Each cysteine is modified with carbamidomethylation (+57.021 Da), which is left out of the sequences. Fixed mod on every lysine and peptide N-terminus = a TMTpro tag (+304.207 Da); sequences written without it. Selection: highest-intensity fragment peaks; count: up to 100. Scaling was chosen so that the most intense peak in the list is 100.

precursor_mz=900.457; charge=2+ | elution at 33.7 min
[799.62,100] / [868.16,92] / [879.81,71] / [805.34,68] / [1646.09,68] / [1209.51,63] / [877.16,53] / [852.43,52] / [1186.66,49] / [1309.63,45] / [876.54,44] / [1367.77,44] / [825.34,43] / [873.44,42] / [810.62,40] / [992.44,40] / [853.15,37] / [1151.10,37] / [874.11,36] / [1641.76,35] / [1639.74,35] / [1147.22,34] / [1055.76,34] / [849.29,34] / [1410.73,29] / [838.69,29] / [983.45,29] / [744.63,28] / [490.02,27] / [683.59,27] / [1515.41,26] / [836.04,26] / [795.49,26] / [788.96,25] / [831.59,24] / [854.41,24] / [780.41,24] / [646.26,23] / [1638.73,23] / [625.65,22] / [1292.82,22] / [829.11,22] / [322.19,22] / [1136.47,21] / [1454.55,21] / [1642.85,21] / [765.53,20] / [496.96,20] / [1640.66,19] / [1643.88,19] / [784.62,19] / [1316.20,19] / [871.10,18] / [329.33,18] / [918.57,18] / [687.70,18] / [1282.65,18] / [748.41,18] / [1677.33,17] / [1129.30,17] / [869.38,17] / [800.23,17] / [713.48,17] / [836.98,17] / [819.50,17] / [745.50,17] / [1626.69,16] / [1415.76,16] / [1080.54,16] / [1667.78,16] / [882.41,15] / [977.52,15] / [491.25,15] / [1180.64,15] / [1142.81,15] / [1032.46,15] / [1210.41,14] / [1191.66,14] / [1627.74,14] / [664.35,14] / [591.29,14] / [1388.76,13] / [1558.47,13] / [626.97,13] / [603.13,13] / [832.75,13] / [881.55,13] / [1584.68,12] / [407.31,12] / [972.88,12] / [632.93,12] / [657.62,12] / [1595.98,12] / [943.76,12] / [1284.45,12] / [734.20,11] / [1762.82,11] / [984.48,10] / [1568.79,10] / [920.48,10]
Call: QGTPEYSLETSAGR [fairly high, 90%]
PTMs: only the fixed ones
Chemical formula: C70[13C]7H123N19[15N]2O28
Matched intensity: 11%
Cleavages seen: 7 of 13
Taxon: Homo sapiens
Precursor neutral mass: 1798.899 Da
Matched peaks: 591.29 (b3+) | 983.45 (y9+) | 984.48 (y9+ 13C) | 1180.64 (b8+) | 1209.51 (y11+) | 1210.41 (y11+ 13C) | 1309.63 (b9+) | 1367.77 (y13+) | 1410.73 (b10+) | 1568.79 (b12+)

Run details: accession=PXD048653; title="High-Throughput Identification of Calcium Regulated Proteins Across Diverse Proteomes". Taxonomy: Homo sapiens. Proteins were cut into peptides with trypsin. Setup: Orbitrap Eclipse, CID. Fragment masses are of low resolution, good to about 0.5 m/z.